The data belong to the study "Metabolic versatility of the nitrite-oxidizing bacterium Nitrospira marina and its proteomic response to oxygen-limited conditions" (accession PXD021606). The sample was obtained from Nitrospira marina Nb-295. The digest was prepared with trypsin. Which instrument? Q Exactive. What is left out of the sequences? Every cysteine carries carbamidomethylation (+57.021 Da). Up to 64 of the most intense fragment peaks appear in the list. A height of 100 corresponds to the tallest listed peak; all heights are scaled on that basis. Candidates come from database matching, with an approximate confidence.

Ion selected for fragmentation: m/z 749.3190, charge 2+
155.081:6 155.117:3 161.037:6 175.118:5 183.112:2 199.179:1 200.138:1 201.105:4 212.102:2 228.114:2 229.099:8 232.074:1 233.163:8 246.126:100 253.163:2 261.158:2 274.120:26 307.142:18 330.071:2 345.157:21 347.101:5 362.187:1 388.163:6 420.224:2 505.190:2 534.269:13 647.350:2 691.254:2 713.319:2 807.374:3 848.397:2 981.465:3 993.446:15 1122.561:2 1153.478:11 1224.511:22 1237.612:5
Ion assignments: 307.142 y2+ +CK, 993.446 y8+, 1153.478 y9+ +C, 1224.511 y10+ +A, 274.120 b2+ +CI, 345.157 b3+ +A, 505.190 b4+ +C, 246.126 a2+, 232.074 internal AC, 388.163 internal CIN
Proposed peptides:
* CIACAECINVCK, probability 0.75